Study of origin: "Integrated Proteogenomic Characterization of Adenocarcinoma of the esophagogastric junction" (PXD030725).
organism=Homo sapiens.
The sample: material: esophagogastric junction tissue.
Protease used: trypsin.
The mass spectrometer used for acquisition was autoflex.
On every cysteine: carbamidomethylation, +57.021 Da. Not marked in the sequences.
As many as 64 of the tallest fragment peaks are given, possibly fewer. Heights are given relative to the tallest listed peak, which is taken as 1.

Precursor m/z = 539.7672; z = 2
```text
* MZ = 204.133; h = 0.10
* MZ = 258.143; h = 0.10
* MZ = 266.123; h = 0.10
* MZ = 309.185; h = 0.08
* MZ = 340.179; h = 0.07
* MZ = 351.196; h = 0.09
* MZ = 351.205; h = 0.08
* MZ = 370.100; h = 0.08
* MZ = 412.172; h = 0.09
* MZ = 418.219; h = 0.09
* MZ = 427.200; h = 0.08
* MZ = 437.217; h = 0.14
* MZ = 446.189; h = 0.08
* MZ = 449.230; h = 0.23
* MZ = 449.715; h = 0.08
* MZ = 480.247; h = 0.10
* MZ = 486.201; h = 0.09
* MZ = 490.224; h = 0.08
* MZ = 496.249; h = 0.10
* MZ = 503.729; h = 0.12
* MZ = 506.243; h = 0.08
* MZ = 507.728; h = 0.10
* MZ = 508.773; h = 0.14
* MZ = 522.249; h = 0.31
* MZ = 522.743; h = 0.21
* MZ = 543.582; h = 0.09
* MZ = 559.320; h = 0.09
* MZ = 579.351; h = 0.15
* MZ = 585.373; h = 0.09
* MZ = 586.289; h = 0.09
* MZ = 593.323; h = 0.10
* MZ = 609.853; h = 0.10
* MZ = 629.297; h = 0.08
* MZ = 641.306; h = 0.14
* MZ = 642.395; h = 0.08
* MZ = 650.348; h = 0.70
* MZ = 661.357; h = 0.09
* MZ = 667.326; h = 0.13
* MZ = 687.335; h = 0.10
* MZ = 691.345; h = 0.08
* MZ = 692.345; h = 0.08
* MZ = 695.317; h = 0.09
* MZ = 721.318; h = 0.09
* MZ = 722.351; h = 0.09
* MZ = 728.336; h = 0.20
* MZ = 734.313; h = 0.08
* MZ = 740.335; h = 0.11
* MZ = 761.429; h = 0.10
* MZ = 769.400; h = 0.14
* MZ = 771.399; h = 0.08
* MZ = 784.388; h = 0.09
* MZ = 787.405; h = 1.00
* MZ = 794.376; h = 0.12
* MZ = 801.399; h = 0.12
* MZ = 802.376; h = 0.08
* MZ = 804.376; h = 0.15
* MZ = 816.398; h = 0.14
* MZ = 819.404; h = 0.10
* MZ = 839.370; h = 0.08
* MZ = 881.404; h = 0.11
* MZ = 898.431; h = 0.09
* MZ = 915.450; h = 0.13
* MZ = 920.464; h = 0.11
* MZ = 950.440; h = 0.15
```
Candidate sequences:
- YQHGLEFGK (very high, 99%)
Mods: none | Calculated mass: 1077.5243 Da | Precursor error: -4.2 ppm | Bond coverage: 7 of 8 | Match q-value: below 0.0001 | Measured neutral mass: 1077.520 Da | Residues the ladder does not order: G8-K9
Assigned peaks: {"204.13": "y2", "351.21": "y3", "480.25": "y4", "593.32": "y5", "650.35": "y6", "787.41": "y7", "915.45": "y8", "486.20": "b4", "728.34": "b6", "769.40": "y7-H2O", "898.43": "y8-NH3", "449.23": "y8-H2O++", "449.72": "y8-NH3++"}